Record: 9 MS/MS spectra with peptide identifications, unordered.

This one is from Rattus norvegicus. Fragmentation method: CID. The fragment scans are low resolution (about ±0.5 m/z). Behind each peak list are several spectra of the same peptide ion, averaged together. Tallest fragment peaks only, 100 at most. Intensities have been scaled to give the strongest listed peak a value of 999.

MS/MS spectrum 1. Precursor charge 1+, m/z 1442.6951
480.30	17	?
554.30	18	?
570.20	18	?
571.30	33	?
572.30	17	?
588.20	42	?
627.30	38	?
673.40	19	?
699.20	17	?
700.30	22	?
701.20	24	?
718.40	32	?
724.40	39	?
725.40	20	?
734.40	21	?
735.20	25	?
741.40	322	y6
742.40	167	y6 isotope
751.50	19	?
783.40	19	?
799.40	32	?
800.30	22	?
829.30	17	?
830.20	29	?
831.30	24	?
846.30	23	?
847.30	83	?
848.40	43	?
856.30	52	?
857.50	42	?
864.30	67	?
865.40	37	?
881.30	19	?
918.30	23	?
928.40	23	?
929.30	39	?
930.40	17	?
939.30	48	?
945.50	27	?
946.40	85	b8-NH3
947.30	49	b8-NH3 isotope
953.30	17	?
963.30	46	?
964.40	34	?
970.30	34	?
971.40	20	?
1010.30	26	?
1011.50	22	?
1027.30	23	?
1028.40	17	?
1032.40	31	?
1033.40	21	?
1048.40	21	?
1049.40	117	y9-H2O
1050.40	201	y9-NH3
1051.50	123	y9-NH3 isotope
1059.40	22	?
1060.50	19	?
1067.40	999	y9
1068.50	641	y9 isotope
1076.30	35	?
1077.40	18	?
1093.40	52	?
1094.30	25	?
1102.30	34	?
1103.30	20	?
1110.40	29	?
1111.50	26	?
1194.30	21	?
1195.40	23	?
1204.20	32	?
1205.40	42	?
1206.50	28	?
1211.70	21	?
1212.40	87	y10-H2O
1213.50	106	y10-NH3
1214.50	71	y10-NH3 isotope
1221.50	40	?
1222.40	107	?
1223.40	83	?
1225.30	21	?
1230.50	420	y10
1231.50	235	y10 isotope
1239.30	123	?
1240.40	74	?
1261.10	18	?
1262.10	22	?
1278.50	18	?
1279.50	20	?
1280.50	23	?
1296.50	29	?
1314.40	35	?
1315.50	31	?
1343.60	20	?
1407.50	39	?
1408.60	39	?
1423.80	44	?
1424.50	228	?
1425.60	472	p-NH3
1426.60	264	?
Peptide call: VLYPNDNFFEGK
Reliability: very high, 99%
Formula: C68H95N15O20 | Theoretical neutral mass: 1441.6878 Da

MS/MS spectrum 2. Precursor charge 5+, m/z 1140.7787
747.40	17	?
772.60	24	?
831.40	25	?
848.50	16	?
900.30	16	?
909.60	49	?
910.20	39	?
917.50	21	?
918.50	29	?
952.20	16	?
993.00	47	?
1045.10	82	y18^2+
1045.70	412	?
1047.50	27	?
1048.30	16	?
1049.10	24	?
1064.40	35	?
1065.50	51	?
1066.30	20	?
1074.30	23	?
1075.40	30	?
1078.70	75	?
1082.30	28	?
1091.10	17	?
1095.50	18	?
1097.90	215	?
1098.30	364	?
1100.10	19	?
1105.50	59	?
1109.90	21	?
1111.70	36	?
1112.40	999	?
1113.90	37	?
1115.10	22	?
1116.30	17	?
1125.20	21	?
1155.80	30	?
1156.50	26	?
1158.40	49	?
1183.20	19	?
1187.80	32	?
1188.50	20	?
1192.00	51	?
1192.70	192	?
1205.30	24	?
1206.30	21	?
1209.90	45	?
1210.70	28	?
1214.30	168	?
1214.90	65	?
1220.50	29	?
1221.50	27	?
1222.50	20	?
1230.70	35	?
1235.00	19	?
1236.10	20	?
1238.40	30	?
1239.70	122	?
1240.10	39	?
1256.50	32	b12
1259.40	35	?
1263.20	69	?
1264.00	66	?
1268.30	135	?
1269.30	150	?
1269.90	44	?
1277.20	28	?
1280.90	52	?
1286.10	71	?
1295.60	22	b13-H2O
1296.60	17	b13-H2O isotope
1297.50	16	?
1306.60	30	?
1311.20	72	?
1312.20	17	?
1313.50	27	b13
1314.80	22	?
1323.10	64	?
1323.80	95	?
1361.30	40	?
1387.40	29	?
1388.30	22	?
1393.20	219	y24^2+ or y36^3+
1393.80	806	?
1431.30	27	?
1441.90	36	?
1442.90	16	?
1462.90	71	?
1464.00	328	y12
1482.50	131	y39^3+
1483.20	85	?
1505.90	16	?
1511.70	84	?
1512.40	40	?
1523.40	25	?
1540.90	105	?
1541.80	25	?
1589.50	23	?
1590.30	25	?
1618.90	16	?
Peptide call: VDVFTANTSFSSGPLPIYPLEQLVNKPVEELPEGVDPTRKEEHLSTEDFTK
Reliability: high, 90%
Formula: C256H396N62O85 | Theoretical neutral mass: 5698.8570 Da

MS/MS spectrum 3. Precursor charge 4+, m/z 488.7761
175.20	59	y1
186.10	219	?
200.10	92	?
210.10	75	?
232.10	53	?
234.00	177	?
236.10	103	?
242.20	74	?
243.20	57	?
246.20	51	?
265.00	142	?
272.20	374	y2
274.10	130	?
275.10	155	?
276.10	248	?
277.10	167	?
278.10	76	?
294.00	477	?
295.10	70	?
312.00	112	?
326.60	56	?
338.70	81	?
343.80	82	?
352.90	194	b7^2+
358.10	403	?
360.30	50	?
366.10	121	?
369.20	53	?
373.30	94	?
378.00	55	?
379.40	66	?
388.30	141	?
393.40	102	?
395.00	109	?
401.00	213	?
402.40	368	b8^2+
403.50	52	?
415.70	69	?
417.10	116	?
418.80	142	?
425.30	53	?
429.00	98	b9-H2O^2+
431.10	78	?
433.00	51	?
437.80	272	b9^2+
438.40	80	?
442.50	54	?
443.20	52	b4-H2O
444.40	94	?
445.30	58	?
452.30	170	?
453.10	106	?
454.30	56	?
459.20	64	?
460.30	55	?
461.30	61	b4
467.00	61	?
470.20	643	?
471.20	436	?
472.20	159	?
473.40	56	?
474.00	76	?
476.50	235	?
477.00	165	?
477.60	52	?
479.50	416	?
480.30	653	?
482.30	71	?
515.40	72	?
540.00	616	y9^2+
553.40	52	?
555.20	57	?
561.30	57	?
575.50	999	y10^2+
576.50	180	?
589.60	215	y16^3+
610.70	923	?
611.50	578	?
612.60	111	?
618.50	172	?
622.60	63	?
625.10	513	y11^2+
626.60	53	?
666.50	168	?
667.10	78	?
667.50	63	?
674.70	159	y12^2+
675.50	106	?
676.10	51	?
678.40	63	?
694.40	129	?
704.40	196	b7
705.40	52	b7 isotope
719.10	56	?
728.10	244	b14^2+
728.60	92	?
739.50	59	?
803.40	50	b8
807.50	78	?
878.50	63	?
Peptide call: VSHHSGVVALTRPIPEPR
Reliability: very high, 99%
Formula: C86H142N28O24 | Theoretical neutral mass: 1951.0752 Da

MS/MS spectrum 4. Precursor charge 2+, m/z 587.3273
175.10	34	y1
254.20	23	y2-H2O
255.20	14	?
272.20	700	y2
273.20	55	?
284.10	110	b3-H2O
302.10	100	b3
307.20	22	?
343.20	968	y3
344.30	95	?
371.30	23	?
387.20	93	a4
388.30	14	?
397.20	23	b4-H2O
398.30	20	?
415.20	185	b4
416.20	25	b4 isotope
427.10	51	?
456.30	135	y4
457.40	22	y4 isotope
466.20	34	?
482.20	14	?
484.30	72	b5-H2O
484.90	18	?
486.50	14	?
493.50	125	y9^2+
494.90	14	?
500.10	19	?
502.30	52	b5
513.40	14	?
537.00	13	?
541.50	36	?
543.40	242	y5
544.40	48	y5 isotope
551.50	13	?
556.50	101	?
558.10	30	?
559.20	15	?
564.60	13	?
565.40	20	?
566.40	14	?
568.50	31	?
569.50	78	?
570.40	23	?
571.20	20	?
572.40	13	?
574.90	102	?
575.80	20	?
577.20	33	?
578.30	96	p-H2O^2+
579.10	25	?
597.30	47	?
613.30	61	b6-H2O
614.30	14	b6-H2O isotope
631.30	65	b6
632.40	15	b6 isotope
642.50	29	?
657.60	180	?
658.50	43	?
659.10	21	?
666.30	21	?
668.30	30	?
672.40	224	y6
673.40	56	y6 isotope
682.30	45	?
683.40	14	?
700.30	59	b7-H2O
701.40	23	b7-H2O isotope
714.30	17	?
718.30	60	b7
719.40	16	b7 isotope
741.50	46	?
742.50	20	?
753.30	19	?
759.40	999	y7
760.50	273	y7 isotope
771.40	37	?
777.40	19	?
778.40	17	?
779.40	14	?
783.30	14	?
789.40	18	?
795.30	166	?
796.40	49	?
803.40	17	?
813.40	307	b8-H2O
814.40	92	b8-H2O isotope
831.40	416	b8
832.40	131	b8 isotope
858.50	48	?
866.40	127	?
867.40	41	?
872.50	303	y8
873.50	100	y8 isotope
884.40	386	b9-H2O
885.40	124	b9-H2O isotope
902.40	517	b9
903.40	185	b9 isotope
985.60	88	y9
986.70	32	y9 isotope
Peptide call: TSLISESLAPR
Reliability: very high, 99%
Formula: C50H88N14O18 | Theoretical neutral mass: 1172.6401 Da

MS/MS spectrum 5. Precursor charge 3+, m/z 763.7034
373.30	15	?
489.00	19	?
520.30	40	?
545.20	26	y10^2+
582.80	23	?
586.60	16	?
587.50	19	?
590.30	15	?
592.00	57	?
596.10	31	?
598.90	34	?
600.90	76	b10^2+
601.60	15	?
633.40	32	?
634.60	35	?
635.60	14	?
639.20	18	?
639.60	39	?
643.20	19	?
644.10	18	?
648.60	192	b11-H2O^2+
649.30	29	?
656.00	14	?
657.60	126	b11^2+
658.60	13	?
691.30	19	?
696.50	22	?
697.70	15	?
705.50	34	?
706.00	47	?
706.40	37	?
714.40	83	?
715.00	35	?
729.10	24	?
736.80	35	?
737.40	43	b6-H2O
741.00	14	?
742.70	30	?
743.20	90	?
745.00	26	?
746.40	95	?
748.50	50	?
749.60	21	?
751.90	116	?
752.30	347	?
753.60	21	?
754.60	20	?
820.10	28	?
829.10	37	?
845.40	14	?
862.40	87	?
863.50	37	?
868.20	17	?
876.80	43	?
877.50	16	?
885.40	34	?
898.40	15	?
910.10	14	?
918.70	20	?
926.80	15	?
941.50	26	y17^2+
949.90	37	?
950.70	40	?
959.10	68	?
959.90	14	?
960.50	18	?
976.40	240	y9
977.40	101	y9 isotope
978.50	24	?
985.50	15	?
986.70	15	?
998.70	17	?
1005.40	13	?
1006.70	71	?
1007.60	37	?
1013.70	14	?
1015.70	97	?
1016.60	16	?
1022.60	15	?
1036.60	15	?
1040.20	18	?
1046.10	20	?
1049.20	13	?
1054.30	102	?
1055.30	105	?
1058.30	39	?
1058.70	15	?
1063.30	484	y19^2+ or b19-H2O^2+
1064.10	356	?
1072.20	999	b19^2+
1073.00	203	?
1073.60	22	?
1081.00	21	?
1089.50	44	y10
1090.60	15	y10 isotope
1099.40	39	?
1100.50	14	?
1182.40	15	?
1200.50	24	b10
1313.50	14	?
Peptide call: YEDFLSC[Carbamidomethyl]ATLLSKEEEAGVK
Reliability: very high, 99%
Formula: C100H157N23O36S | Theoretical neutral mass: 2288.0882 Da

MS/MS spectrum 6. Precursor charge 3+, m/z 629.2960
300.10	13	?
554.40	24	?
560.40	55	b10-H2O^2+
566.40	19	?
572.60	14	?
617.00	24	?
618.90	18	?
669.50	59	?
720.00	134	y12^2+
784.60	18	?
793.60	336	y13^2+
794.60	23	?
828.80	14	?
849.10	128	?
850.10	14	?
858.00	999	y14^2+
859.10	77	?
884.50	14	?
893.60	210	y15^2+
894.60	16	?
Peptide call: VAEFTTDLMEEEEKSK
Reliability: high, 90%
Formula: C80H128N18O32S | Theoretical neutral mass: 1884.8663 Da

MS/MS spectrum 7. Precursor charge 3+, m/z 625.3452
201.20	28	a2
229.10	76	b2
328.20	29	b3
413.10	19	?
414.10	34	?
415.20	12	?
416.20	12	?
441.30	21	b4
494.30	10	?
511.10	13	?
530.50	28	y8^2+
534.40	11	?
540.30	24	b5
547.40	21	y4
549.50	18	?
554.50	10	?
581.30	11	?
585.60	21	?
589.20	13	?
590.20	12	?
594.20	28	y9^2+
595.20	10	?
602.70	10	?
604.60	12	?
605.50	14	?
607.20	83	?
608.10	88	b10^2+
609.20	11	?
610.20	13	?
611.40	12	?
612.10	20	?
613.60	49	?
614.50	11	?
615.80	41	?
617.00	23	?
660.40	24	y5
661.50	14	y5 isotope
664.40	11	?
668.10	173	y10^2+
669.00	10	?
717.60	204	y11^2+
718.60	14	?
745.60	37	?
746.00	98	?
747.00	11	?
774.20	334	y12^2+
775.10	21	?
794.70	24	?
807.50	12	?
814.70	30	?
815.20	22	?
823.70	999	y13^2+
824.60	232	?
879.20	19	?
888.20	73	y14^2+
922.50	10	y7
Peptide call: VEVLVFQHDFLTWIK
Reliability: very high, 99%
Formula: C92H136N20O22 | Theoretical neutral mass: 1873.0138 Da

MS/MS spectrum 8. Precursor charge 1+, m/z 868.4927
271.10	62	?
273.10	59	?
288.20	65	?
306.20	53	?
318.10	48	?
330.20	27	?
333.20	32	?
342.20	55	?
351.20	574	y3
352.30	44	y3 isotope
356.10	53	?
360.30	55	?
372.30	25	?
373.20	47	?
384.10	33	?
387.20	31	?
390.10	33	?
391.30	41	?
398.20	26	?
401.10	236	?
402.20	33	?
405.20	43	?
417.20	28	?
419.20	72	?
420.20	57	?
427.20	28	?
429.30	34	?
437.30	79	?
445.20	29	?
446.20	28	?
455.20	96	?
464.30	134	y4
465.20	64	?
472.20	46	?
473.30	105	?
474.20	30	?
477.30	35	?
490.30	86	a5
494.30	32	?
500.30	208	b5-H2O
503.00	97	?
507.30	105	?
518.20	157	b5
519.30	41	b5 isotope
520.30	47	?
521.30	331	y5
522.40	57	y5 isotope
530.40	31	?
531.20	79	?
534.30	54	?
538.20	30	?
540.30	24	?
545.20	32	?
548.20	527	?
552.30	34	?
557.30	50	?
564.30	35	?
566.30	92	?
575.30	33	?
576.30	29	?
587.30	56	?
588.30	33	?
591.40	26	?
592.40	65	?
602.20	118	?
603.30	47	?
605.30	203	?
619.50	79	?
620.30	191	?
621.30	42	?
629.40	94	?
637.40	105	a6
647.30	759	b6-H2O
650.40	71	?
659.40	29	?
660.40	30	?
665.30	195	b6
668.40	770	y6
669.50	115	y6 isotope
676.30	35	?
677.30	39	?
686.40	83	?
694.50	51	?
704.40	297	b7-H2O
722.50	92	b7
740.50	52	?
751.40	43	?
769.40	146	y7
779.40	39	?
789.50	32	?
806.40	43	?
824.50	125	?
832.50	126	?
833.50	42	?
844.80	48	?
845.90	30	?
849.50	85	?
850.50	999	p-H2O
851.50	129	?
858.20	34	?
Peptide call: VTFGLFGK
Reliability: very high, 99%
Formula: C43H65N9O10 | Theoretical neutral mass: 867.4854 Da

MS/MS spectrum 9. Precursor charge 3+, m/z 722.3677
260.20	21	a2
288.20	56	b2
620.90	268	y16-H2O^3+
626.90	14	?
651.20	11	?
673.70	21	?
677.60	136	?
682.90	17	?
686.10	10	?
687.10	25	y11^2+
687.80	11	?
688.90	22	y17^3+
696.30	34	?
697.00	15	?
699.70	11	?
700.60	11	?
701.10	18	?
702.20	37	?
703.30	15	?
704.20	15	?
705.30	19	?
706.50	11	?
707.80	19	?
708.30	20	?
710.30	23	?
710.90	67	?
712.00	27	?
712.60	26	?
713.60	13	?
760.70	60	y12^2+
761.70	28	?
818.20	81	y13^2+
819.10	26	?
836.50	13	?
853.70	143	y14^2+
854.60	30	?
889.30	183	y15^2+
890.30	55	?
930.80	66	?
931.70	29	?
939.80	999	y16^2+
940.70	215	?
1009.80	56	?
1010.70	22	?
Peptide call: TWTAADFAAQITRNKWER
Reliability: high, 90%
Formula: C97H145N29O28 | Theoretical neutral mass: 2164.0814 Da